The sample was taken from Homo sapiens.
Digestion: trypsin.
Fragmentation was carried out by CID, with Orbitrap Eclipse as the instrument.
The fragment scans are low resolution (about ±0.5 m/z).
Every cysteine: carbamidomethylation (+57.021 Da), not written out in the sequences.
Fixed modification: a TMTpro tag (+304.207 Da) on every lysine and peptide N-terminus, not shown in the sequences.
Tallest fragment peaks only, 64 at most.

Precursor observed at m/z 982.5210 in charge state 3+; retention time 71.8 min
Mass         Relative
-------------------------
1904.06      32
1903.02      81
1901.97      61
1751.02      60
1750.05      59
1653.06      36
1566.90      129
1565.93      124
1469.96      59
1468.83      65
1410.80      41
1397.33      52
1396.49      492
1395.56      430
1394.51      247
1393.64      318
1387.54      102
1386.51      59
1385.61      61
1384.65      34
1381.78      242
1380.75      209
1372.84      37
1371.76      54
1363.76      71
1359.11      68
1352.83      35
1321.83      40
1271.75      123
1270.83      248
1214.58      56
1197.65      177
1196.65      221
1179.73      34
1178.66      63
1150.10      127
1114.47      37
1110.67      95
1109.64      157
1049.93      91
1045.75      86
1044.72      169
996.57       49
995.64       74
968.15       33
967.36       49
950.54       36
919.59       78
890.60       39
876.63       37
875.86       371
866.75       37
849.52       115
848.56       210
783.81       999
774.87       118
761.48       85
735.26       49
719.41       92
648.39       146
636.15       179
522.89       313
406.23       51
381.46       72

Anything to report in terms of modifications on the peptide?
No, nothing to report.

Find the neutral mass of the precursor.
By the relation M = (m/z − 1.00728) × 3, M is 2944.541 Da.

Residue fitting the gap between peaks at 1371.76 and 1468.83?
The gap comes to 97.07. The residue that fits is proline (P), residue mass 97.05.

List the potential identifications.
TLEAEFNSPSPPTPEPGEGPRK - 0.99

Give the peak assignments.
y12²⁺: 783.81
y14²⁺: 875.86
y12³⁺ or y7²⁺: 522.89
y9 or y21²⁺: 1270.83
b8: 1196.65
b5: 848.56
b10: 1380.75
y9²⁺: 636.15
b8 isotope: 1197.65
y7: 1044.72
b7: 1109.64
b3: 648.39
y12 isotope: 1566.90
y12: 1565.93
b5 isotope: 849.52
b7 isotope: 1110.67
b4: 719.41
y17²⁺: 1049.93
y7 isotope: 1045.75
y4: 761.48
b15 isotope: 1903.02
b6: 995.64
y4²⁺: 381.46
b10-NH3: 1363.76
y11: 1468.83
b8-H2O: 1178.66
b15: 1901.97
y14 isotope: 1751.02
y11 isotope: 1469.96
y14: 1750.05
y10: 1371.76
b1: 406.23
y11²⁺: 735.26
b6 isotope: 996.57
y5: 890.60
y10 isotope: 1372.84
y13: 1653.06
a10: 1352.83

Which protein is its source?
Shootin-1 (SHTN1, A0MZ66), residues 525 to 546.

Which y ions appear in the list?
y4, y5, y7, y9, y10, y11, y12, y13, y14 and y17.

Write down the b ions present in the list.
b1, b3, b4, b5, b6, b7, b8, b10 and b15.